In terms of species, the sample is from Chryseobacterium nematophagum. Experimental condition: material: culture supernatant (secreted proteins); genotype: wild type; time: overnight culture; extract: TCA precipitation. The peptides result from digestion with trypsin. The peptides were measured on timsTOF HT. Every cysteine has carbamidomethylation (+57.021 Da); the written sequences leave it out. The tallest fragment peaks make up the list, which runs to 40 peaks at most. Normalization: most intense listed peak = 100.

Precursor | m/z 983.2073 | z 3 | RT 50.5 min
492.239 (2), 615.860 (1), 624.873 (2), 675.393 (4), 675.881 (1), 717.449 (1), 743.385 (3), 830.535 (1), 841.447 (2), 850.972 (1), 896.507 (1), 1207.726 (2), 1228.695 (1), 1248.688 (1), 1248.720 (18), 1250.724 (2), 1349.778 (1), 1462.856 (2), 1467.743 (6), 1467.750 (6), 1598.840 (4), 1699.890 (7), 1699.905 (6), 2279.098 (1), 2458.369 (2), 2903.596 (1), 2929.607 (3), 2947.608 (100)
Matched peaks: 492.24 b4; 615.86 y11-H2O^2; 624.87 y11^2; 675.39 y12^2; 717.45 y6; 743.39 b13^2; 830.54 y7; 841.45 b15-H2O^2; 896.51 y16^2; 1228.70 y22^2; 1248.72 y11; 1349.78 y12; 1462.86 y13; 1467.75 b13-H2O; 1598.84 b14; 1699.89 b15; 2947.61 parent
Peptide: SIYQPNKPIDISELTPGTYILTIKDK, fairly high
Theoretical neutral mass: 2946.5954 Da
Cleavages seen: 7 of 25
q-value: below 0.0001
Protein's organism: Chryseobacterium nematophagum
Observed mass: 2946.600 Da